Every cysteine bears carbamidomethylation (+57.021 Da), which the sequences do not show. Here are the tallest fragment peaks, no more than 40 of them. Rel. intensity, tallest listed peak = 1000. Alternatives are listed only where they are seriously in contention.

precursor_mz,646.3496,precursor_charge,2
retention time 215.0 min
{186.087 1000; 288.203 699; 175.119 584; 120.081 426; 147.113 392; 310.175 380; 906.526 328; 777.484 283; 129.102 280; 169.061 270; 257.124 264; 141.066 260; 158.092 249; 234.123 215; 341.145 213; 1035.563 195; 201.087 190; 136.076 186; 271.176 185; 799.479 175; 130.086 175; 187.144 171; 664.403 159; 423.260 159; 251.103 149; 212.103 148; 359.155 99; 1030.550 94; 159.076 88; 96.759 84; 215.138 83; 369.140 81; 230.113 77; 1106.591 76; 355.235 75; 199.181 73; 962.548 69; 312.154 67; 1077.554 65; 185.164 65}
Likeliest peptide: ANAEELLQIYK (99%)
Monoisotopic mass: 1290.6820 Da
Precursor error: +2.1 ppm
Share of listed intensity explained: 53%
Cleavages seen: 8 of 10
Protein match: DM10 domain-containing protein (TRIADDRAFT_51403, B3RIX3)
Measured neutral mass: 1290.685 Da
Peaks accounted for:
129.102: y1-H2O
130.086: y1-NH3
136.076: imm(Y)
147.113: y1
158.092: a2
169.061: b2-NH3
186.087: b2
201.087: internal AE
257.124: b3
310.175: y2
355.235: internal LLQ
369.140: b4-NH3
423.260: y3
664.403: y5
777.484: y6
906.526: y7
1035.563: y8

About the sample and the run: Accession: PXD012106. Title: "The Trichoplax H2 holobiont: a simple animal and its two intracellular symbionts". The sample was sourced from Trichoplax sp. H2. Sample conditions: material: whole animals. Protease: trypsin. Recorded with HCD fragmentation (instrument: Q Exactive).